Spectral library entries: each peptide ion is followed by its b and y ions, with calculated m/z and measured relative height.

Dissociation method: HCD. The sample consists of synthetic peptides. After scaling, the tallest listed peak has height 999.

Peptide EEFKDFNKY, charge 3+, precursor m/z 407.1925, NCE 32
182.081 930 y1
259.092 57 b2
286.147 67 y4^2
310.176 999 y2
407.708 732 y6^2
424.219 662 y3
481.243 315 y7^2
519.748 57 b8^2
571.287 248 y4
686.314 525 y5
814.409 140 y6

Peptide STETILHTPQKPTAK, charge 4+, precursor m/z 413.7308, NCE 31
147.113 274 y1
189.087 360 b2
208.629 165 y4^2
218.150 282 y2
257.157 28 y7^3
319.198 203 y3
336.526 33 y9^3
374.221 39 y10^3
385.232 365 y7^2
411.915 25 y11^3
416.250 999 y4
435.756 151 y8^2
445.598 39 y12^3
504.285 321 y9^2
522.295 20 y14^3
544.345 203 y5
560.827 342 y10^2
617.369 158 y11^2
667.893 190 y12^2
672.404 78 y6
732.414 16 y13^2
769.457 776 y7
870.504 327 y8
1007.563 86 y9
1120.647 23 y10

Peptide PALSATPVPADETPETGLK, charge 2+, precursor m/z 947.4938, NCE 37
147.113 73 y1
169.097 999 b2
260.197 31 y2
282.181 396 b3
317.218 93 y3
369.213 206 b4
418.266 275 y4
440.250 134 b5
541.298 74 b6
547.309 34 y5
579.288 33 y11^2
638.351 36 b7
644.361 873 y6
737.419 17 b8
745.409 160 y7
874.452 99 y8
989.479 66 y9
1060.516 31 y10
1157.568 380 y11
1256.637 22 y12
1353.690 144 y13
1454.737 23 y14
1612.807 8 y16

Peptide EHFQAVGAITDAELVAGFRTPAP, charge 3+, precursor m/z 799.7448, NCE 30
116.071 324 y1
187.108 107 y2
267.109 132 b2
284.160 165 y3
585.283 192 b11^2
613.273 133 b5
620.801 234 b12^2
685.323 200 b13^2
688.378 217 y6
712.341 224 b6
741.865 137 b14^2
745.399 999 y7
816.436 947 y8
840.400 278 b8
915.505 428 y9
953.484 228 b9
1369.638 180 b13

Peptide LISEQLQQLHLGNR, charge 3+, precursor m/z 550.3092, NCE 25
175.119 5 y1
227.175 112 b2
289.162 3 y2
298.667 5 y5^2
314.207 11 b3
346.183 27 y3
355.209 5 y6^2
419.238 6 y7^2
443.250 3 b4
459.267 22 y4
483.267 26 y8^2
539.809 57 y9^2
571.309 6 b5
595.830 15 b10^2
596.326 34 y5
603.839 67 y10^2
668.360 59 y11^2
684.393 2 b6
709.410 15 y6
711.876 999 y12^2
768.418 64 y13^2
837.469 18 y7
965.528 18 y8
1078.612 9 y9
1206.670 3 y10

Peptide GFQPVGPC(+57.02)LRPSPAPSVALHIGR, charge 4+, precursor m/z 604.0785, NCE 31
175.119 37 y1
205.097 212 b2
232.140 30 y2
241.645 52 y4^2
298.187 25 y5^2
333.156 107 b3
333.706 46 y6^2
345.224 61 y3
373.221 7 y11^3
383.240 18 y7^2
426.756 13 y8^2
430.208 9 b4
475.283 282 y9^2
482.283 150 y4
486.616 11 y14^3
510.801 8 y10^2
524.311 18 y15^3
529.277 12 b5
559.327 24 y11^2
577.654 18 y16^3
586.298 38 b6
595.367 99 y5
602.844 9 y12^2
610.005 135 y17^3
629.012 307 y18^3
651.370 18 y13^2
662.035 97 y19^3
666.405 161 y6
683.351 14 b7
694.386 646 y20^3
729.420 26 y14^2
765.473 43 y7
785.962 41 y15^2
852.505 75 y8
865.978 40 y16^2
914.504 210 y17^2
943.015 999 y18^2
949.558 157 y9
992.549 190 y19^2
1020.595 21 y10
1117.648 11 y11
1301.732 16 y13

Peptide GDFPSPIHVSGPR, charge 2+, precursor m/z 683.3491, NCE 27
173.056 9 b2
175.119 9 y1
272.172 8 y2
320.124 91 b3
326.680 32 y6^2
329.193 39 y3
383.222 5 y7^2
416.225 115 y4
417.177 41 b4
426.206 4 b8^2
431.748 333 y8^2
475.264 99 y9^2
504.209 37 b5
515.294 107 y5
519.256 4 b10^2
523.791 970 y10^2
597.325 999 y11^2
601.262 3 b6
652.353 164 y6
654.838 19 y12^2
714.346 17 b7
765.437 26 y7
851.405 33 b8
862.489 370 y8
949.521 185 y9
1037.505 18 b10
1046.574 315 y10
1191.579 4 b12
1193.643 8 y11

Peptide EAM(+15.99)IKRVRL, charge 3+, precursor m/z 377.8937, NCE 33
132.102 15 y1
272.190 114 y4^2
288.203 26 y2
336.237 999 y5^2
387.271 89 y3
392.779 744 y6^2
466.297 146 y7^2
500.790 16 b8^2
501.816 92 y8^2

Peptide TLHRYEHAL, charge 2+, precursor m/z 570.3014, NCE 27
203.139 62 y2
340.198 171 y3
463.236 339 y7^2
469.236 999 b7^2
469.241 999 y4
504.754 776 b8^2
788.405 104 y6
800.405 290 b6
925.464 197 y7
937.464 149 b7

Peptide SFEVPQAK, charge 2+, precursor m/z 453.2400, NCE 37
147.113 49 y1
218.150 215 y2
222.134 13 y4^2
235.108 341 b2
346.208 95 y3
364.150 54 b3
443.261 999 y4
542.330 137 y5
671.372 83 y6

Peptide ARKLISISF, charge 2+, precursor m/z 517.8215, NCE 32
166.086 563 y1
228.146 23 b2
253.118 999 y2
291.708 31 b5^2
335.224 91 b6^2
356.240 45 b3
366.202 20 y3
391.766 144 b7^2
435.282 173 b8^2
469.325 104 b4
582.409 348 b5
669.441 478 b6
782.525 583 b7
869.557 167 b8

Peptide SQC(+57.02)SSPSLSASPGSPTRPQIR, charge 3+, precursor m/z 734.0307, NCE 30
175.119 42 y1
216.098 288 b2
376.129 124 b3
434.262 9 y7^2
463.161 9 b4
513.314 24 y4
550.193 13 b5
554.815 51 y10^2
598.331 61 y11^2
633.849 50 y12^2
677.365 161 y13^2
733.907 212 y14^2
777.423 77 y15^2
825.950 999 y16^2
869.466 271 y17^2
912.982 339 y18^2
992.997 478 y19^2

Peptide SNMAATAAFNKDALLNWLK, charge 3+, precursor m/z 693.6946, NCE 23
147.113 22 y1
202.082 630 b2
260.197 16 y2
333.123 247 b3
393.747 12 y6^2
404.160 146 b4
429.266 4 y7^2
446.276 16 y3
475.197 68 b5
550.827 13 y9^2
554.266 4 b11^2
560.319 55 y4
576.245 26 b6
607.848 30 y10^2
611.780 28 b12^2
647.298 53 b13^2
673.403 124 y5
681.382 74 y11^2
703.840 28 b14^2
716.901 136 y12^2
718.319 12 b8
752.420 202 y13^2
760.382 9 b15^2
786.487 60 y6
802.943 543 y14^2
817.404 5 b16^2
838.462 999 y15^2
857.524 29 y7
873.981 992 y16^2
910.443 4 b17^2
939.501 702 y17^2
972.551 33 y8
996.522 11 y18^2
1293.589 14 b13
1361.758 4 y11

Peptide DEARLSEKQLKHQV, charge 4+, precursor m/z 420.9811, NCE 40
118.086 442 y1
236.611 60 b4^2
245.077 499 b2
246.145 264 y2
312.695 40 y5^2
337.198 72 y8^3
383.204 999 y3
440.772 176 y7^2
472.215 121 b4
479.616 197 y12^3
505.293 119 y8^2
511.299 489 y4
548.809 83 y9^2
585.299 74 b5
605.351 64 y10^2
624.383 314 y5
672.331 79 b6
718.386 246 b12^2
752.441 116 y6
801.374 109 b7
929.469 91 b8